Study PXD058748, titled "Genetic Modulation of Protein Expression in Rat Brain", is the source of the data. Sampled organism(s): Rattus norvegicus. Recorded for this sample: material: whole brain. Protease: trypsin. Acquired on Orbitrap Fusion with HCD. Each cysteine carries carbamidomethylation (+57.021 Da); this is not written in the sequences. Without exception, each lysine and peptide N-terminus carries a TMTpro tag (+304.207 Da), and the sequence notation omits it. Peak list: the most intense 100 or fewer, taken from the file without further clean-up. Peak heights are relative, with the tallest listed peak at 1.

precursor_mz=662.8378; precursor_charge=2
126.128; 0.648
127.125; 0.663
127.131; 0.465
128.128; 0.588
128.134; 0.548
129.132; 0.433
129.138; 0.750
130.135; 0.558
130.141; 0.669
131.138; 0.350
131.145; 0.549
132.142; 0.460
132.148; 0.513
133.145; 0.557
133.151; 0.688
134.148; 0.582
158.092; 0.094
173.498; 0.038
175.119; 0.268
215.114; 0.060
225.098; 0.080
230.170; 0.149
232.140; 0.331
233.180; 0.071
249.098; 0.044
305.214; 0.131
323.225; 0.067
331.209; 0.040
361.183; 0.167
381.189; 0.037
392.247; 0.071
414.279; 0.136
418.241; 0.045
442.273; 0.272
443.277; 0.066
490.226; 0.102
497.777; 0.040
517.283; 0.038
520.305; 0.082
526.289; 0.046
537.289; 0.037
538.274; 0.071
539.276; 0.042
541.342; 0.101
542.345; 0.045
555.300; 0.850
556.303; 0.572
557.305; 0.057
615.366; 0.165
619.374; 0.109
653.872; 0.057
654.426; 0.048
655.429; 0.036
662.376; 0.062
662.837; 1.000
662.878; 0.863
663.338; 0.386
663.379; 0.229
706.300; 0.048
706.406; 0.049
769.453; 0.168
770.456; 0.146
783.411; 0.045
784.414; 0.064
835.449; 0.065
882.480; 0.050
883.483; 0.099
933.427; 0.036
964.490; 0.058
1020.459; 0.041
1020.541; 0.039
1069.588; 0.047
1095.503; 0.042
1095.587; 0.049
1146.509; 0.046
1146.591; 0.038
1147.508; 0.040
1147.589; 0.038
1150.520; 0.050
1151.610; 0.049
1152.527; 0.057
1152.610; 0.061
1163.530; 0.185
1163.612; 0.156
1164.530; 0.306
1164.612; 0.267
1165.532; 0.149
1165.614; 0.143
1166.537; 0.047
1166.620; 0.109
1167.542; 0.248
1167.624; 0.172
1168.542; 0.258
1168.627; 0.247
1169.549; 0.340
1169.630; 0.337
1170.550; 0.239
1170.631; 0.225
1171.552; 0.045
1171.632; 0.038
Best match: SQVSEEEGR (confident)
Modified residues: only the fixed ones
Share of listed intensity explained: 57%
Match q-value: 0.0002
From protein: Protein 4.1 (Epb41, A6ISR5)
Residues: 112-120
Neutral mass: 1323.661 Da
Residues whose order the peaks leave open: none
Assignments: reporter ion (126.13) | reporter ion (127.13) | reporter ion (127.13) | reporter ion (128.13) | reporter ion (128.13) | reporter ion (129.13) | reporter ion (129.14) | reporter ion (130.14) | reporter ion (130.14) | reporter ion (131.14) | reporter ion (131.15) | reporter ion (132.14) | reporter ion (132.15) | reporter ion (133.15) | reporter ion (133.15) | reporter ion (134.15) | y1-NH3 (158.09) | y1 (175.12) | y2-NH3 (215.11) | y2 (232.14) | whole tag (305.21) | y3 (361.18) | b1 (392.25) | y4 (490.23) | b2 (520.31) | b3 (619.37) | precursor++ (662.84) | precursor++ isotope (663.34) | y6 (706.30) | b4 (706.41) | b5 (835.45) | y8 (933.43) | b6 (964.49)